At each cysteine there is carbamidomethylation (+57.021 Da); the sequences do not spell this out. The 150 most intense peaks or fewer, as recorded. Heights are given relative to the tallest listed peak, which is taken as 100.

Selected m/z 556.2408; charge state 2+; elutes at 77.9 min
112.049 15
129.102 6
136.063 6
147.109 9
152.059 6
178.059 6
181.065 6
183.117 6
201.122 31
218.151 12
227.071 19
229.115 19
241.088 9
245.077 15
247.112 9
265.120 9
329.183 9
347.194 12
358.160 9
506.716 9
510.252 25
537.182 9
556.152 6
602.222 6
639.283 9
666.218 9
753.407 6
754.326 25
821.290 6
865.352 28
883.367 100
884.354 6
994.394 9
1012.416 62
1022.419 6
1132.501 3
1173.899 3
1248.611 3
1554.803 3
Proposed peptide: VEEDEYEAK
Assignment confidence: 99%
Next best: none
Mods: none; Chemical formula: C47H70N10O21; Precursor error: -4.2 ppm; Measured neutral mass: 1110.467 Da; Cleavage: one end was not made by the enzyme; Order taken from the database: D4-E5, A8-K9
Explained peaks:
129.102  y1-H2O
201.122  a2
218.151  y2
229.115  b2
245.077  internal ED
329.183  y3-H2O
347.194  y3
358.160  b3
506.716  y8++
510.252  y4
537.182  internal EDEY
602.222  b5
754.326  y6
865.352  y7-H2O
883.367  y7
994.394  y8-H2O
1012.416  y8

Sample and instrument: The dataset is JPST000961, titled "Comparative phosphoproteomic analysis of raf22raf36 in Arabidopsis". Sample source (organism): Arabidopsis thaliana. Proteins were proteolysed with trypsin. Source instrument: TripleTOF 5600.